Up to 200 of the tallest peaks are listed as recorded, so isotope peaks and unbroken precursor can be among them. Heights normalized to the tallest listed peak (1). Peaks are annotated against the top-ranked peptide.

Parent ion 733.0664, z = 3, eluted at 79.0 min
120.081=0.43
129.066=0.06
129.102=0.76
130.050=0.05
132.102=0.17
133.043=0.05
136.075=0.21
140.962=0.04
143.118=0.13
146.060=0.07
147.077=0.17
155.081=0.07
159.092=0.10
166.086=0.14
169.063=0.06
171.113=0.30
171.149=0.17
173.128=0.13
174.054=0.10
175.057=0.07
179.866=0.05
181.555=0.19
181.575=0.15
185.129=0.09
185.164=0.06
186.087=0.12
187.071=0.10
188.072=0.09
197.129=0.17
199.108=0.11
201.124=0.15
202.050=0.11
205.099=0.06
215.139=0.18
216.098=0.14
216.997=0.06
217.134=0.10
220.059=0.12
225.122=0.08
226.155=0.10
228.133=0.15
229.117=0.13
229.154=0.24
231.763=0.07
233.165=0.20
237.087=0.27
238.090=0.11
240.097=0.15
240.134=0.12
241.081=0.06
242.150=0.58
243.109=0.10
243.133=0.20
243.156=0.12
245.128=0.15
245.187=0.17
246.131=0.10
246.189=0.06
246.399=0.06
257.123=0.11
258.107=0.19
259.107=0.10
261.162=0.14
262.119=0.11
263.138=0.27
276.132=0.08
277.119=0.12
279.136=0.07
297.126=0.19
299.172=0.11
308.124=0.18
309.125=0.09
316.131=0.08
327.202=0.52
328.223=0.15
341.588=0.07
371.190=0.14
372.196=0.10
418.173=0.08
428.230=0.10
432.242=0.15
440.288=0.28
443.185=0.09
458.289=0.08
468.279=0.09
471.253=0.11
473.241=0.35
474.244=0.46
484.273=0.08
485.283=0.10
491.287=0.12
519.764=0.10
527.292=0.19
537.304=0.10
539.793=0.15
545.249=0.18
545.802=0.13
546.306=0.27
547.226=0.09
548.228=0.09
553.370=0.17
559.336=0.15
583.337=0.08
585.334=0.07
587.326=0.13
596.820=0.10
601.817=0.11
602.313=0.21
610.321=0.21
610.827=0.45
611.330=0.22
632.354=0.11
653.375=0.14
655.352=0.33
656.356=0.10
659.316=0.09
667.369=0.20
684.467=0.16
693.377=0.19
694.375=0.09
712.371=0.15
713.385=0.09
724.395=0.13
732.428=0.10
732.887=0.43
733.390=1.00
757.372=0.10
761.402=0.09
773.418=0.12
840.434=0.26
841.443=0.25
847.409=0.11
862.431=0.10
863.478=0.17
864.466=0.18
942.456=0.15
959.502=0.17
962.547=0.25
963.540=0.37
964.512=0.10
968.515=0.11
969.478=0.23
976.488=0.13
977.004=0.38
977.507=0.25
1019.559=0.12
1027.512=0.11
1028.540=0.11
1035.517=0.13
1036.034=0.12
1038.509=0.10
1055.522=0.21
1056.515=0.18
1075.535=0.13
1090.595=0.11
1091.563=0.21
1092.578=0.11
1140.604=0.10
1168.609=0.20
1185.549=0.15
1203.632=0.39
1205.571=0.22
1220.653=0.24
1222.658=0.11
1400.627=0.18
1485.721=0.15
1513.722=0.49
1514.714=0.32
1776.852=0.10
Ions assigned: y1 +L at 132.102, y2 +I at 245.187, y6 at 684.467, b4 at 428.230, b5 +V at 527.292, b6 +Q at 655.352, b7 +G at 712.371, b8 +Q at 840.434, b9 +E at 969.478, b11 +SE at 1185.549, b13 +SQ at 1400.627, b14 +L at 1513.722, b14^2 at 757.372, b18^2 at 977.004, b2-17^2 at 120.081, b10-18 at 1038.509, b16-18^2 at 847.409, a14 at 1485.721, y2 isotope at 246.189, b6 isotope at 656.356, b8 isotope at 841.443, b18^2 isotope at 977.507, b14 isotope at 1514.714
Best candidate: RVGDVQGQESESQLPTKIIL (firm)
Theoretical neutral mass: 2196.1750 Da; Explained intensity: 17%; Bonds covered: 11 of 19; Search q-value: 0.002; Precursor neutral mass: 2196.177 Da; Order not fixed by the main ion series: R1-D4, S10-E11, S12-Q13, P15-I18

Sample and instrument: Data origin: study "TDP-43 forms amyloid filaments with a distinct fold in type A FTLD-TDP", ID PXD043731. organism=Homo sapiens. The study determines cryo-EM structures of assembled TDP-43 filaments from prefrontal cortex of individuals with type A FTLD-TDP. Mass spectrometry of the sarkosyl-insoluble, pronase-treated filament fraction was used to identify post-translational modifications of assembled TDP-43. The two runs are STAGE-tip fractions of chymotryptic digests; there is no control group. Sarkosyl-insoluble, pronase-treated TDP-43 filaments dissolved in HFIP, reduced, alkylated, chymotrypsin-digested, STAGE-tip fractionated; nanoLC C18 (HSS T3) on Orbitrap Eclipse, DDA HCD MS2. Digested with chymotrypsin. Fragment spectra were generated by HCD and measured on Orbitrap Eclipse.